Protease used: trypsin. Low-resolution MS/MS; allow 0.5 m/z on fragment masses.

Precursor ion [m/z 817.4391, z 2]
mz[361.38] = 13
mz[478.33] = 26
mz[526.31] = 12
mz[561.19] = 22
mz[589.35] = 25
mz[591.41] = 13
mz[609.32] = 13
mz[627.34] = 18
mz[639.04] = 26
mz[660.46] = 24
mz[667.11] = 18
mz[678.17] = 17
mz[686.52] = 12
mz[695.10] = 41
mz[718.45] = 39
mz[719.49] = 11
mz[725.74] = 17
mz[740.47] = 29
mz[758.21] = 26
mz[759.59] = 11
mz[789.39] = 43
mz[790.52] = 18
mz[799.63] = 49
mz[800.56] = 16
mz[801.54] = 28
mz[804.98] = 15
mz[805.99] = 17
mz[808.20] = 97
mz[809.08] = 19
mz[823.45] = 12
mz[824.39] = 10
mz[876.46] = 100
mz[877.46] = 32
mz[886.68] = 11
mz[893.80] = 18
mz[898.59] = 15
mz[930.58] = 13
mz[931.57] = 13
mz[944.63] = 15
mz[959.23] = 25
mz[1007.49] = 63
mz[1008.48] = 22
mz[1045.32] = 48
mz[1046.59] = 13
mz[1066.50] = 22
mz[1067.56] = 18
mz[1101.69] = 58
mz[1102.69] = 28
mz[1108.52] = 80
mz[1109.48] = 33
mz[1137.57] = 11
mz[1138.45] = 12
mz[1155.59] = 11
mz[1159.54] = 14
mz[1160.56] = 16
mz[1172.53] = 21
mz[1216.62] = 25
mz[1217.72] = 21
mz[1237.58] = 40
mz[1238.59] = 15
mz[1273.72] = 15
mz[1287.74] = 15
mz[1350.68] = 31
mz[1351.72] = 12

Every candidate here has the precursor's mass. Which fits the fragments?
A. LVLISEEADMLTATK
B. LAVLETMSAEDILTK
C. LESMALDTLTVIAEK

B = LAVLETMSAEDILTK. The number of matched b and y ions is 3 for A, 16 for B and 3 for C.

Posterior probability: 99%
Identified fragments:
526.31  b5
589.35  y5
609.32  b6-H2O
627.34  b6
718.45  y6
719.49  y6 iso1
740.47  b7-H2O
789.39  y7
790.52  y7 iso1
808.20  prec-H2O++
876.46  y8
877.46  y8 iso1
1007.49  y9
1008.48  y9 iso1
1108.52  y10
1109.48  y10 iso1
1160.56  b11
1237.58  y11
1238.59  y11 iso1
1273.72  b12
1350.68  y12
1351.72  y12 iso1